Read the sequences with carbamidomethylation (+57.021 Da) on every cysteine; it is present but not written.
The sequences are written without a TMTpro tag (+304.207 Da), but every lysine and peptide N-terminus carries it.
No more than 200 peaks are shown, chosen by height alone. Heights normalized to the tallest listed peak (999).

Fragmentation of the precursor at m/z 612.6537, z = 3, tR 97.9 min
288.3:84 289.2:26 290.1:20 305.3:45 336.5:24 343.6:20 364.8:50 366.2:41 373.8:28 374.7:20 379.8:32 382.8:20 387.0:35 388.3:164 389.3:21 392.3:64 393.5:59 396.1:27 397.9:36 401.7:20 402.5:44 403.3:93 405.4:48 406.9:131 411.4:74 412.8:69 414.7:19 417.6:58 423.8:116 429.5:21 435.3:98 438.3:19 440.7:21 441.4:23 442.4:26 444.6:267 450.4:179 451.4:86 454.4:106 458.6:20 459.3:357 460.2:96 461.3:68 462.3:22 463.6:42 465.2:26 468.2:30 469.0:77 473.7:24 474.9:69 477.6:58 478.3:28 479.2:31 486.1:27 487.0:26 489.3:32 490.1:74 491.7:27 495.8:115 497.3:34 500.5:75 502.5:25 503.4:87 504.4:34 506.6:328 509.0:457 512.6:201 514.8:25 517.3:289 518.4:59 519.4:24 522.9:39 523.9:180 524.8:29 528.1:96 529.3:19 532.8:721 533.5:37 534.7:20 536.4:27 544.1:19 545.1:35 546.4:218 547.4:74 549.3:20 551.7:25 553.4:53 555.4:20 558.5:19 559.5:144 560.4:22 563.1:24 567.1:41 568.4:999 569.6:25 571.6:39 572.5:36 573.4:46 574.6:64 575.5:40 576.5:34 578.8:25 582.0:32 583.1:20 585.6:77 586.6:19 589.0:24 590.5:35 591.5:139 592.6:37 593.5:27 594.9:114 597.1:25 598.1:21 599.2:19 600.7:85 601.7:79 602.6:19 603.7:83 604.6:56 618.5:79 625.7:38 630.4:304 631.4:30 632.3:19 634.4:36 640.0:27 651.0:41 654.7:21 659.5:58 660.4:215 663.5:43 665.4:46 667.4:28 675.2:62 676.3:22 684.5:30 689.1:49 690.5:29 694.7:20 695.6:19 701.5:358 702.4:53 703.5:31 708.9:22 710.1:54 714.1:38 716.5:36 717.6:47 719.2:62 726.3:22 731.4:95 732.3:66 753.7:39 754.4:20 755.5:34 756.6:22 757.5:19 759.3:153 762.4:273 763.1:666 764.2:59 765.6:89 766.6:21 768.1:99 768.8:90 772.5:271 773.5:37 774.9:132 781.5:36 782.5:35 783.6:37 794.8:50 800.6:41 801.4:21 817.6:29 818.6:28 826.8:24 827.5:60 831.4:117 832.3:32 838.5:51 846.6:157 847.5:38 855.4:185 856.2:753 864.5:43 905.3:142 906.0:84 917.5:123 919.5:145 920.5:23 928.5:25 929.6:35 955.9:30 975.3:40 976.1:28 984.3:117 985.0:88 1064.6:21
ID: SPELDAM[Oxidation]AALNDIR, near certain
Formula: C71[13C]7H131N19[15N]2O27S
Intensity explained: 34%
Cleavages seen: 12 of 13
Protein: N-chimaerin (CHN1, P15882)
Protein's organism: Homo sapiens
Observed mass: 1834.939 Da
Order not fixed by the main ion series: P2-E3
Peaks accounted for: 288.3 y2, 392.3 b1, 403.3 y3, 459.3 b6++, 495.8 y9++, 517.3 y4, 518.4 y4 13C, 523.9 b7-H2O++, 532.8 b7++, 559.5 b8-H2O++, 568.4 b8++, 594.9 b9-H2O++, 618.5 b3, 630.4 y5, 631.4 y5 13C, 660.4 b10++, 701.5 y6, 702.4 y6 13C, 731.4 b4, 772.5 y7, 773.5 y7 13C, 774.9 b12++, 831.4 b13++, 846.6 b5, 847.5 b5 13C, 917.5 b6, 919.5 y8, 920.5 y8 13C, 1064.6 b7

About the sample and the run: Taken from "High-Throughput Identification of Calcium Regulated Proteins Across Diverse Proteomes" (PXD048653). In terms of species, the sample is from Homo sapiens. Proteome integral solubility alteration (PISA) thermal stability assays were used to find proteins whose thermostability changes with calcium, across human cell lysate, yeast lysate and mouse mitochondria. In these runs, HEK293T lysates treated with EGTA, calcium, magnesium or calcium plus magnesium were heated over a 42-62 °C gradient, and the soluble fractions were TMTpro-multiplexed and fractionated. Conditions of this sample: strain: HEK293T; material: cell lysate, soluble fraction after heating; treatment: thermal gradient 42-62 °C (PISA); fraction: 2. The proteins had been digested by trypsin. Acquired on Orbitrap Eclipse with CID. Fragment masses are of low resolution, good to about 0.5 m/z.